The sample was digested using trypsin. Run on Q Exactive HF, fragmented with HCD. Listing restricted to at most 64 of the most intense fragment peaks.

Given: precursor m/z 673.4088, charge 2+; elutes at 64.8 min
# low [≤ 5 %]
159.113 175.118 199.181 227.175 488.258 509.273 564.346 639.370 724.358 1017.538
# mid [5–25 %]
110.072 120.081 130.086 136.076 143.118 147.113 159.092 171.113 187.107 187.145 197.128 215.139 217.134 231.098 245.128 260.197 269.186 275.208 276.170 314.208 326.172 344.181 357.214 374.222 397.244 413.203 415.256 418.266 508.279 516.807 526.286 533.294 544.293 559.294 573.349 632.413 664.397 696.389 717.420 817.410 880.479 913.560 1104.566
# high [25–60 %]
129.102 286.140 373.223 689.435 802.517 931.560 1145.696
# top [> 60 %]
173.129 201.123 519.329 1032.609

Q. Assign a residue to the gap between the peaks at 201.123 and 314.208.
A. Taking the difference yields 113.085, in agreement with leucine or isoleucine (L/I), residue mass 113.084.

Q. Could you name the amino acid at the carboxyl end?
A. K, that is, lysine.

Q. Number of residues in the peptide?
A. It has 12 residues.

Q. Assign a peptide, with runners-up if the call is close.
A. SLLTELGLPFKK
Est. probability: 0.99

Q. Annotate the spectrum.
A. {"120.081": "Imm-F", "129.102": "y1-H2O", "130.086": "y1-NH3", "147.113": "y1", "173.129": "a2", "187.145": "LT-CO internal", "197.128": "LT-H2O internal", "199.181": "LL-CO internal", "201.123": "b2", "215.139": "LT internal", "217.134": "PF-CO internal", "227.175": "LL internal", "231.098": "TE internal", "245.128": "PF internal", "275.208": "y2", "276.170": "FK internal", "314.208": "b3", "326.172": "LTE-H2O internal", "344.181": "LTE internal", "373.223": "PFK internal", "397.244": "b4-H2O", "415.256": "b4", "516.807": "y9++", "519.329": "y4", "526.286": "b5-H2O", "544.293": "b5", "564.346": "y10-H2O++", "573.349": "y10++", "632.413": "y5", "639.370": "b6-H2O", "664.397": "precursor-H2O++", "689.435": "y6", "696.389": "b7-H2O", "802.517": "y7", "931.560": "y8", "1032.609": "y9", "1145.696": "y10"}
Probable second peptide in the scan: LGDVSVDDLSHYAIDGTIK (3+, m/z 673.34): b2 171.113, y2 260.197, b3 286.140, y4 418.266, y5 533.294, y8 880.479, y9 1017.538, y10 1104.566